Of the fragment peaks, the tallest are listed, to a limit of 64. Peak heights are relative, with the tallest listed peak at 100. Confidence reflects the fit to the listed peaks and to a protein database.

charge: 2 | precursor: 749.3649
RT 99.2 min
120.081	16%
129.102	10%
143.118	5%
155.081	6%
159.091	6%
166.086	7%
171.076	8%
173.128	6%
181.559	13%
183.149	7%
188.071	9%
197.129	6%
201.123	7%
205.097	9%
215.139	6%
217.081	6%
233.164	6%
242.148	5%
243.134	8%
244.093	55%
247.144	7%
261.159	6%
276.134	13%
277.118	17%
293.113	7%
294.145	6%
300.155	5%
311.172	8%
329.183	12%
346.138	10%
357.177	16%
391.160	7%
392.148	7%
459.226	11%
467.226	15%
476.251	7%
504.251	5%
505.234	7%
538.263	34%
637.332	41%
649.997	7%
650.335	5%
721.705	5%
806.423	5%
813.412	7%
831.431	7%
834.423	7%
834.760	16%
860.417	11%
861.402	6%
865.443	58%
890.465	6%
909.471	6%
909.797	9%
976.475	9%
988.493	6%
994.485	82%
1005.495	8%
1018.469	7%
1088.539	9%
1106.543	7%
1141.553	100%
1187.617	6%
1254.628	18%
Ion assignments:
ion	m/z
y3+	467.226
y4+	538.263
y5+	637.332
y7+	865.443
y8+	994.485
y9+	1141.553
y10+	1254.628
b3+	244.093
b4+	357.177
b5+	504.251
b8+	861.402
b11+	1187.617
y2-H2O+	293.113
y8-H2O+	976.475
a4+	329.183
a5+	476.251
internal EL-CO	215.139
internal LF-CO	233.164
internal EL	243.134
internal LF	261.159
internal FE	277.118
internal GEL	300.155
internal FED	392.148
F immonium	120.081
Putative peptide: GGELFEDIVAREY (0.99)
PTMs: none | Formula: C67H100N16O23 | Error: +0.3 ppm | Intensity explained: 64% | Bond coverage: 8 of 12 | Measured neutral mass: 1496.715 Da | Order not shown by the fragments: G1-E3, D7-I8, E12-Y13

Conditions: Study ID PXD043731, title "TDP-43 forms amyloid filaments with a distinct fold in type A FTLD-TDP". The biological material was derived from Homo sapiens. The protease here was chymotrypsin. Run on Orbitrap Eclipse, fragmented with HCD.